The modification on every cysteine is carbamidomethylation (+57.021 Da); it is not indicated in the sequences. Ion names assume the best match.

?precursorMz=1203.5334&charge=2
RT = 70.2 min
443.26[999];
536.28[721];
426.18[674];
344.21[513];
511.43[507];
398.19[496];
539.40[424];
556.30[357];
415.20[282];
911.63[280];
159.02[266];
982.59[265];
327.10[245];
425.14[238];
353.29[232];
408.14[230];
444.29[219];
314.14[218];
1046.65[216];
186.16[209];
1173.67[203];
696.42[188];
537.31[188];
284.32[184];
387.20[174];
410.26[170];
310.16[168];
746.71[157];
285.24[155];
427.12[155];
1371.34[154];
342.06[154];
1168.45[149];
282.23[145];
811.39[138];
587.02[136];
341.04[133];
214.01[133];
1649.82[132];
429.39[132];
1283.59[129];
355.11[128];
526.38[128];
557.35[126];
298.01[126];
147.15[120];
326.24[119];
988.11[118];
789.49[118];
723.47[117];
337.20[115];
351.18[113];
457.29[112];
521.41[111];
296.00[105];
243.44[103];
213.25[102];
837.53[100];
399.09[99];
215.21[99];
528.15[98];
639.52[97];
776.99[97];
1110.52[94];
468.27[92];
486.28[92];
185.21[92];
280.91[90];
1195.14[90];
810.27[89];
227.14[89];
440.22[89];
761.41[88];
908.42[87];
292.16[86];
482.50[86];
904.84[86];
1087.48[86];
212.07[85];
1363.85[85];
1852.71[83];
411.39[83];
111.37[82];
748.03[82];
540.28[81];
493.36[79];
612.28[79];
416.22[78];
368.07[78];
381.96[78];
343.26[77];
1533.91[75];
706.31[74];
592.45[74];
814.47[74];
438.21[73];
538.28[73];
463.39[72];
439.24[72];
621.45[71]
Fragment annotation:
  147.15 y1
  212.07 b3-H2O
  292.16 y2-H2O
  310.16 y2
  326.24 b4-H2O
  327.10 b4-NH3
  344.21 b4
  415.20 a5
  425.14 b5-H2O
  426.18 b5-NH3
  427.12 b5-NH3 isotope
  443.26 b5
  444.29 b5 isotope
  536.28 y4
  537.31 y4 isotope
  539.40 b6-NH3
  540.28 b6-NH3 isotope
  556.30 b6
  557.35 b6 isotope
  639.52 b7-H2O
  696.42 y5
  810.27 y6
  911.63 y7
  982.59 y8 or y16^2+
  1168.45 y9
  1283.59 y10
  1533.91 y12
  1852.71 b17-H2O
Proposed peptides: {"TGANVITTDYSDWATNCPEYK": "secure, 99%"}
Modified residues: only the fixed ones
Mass error: +1.7 ppm
Matched intensity: 44%
Bonds covered: 12 of 20
Measured neutral mass: 2405.052 Da
Order not shown by the fragments: T1-N4, T7-D9, Y10-S11, W13-A14, P18-E19

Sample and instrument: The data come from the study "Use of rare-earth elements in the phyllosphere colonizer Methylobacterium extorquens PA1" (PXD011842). Species sampled: Methylorubrum extorquens PA1. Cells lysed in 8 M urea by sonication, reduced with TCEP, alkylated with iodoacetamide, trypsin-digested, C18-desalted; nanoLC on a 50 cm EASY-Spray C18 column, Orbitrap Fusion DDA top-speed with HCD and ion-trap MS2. Digest: trypsin. Setup: Orbitrap Fusion, HCD. Expect fragment mass errors of up to 0.5 m/z.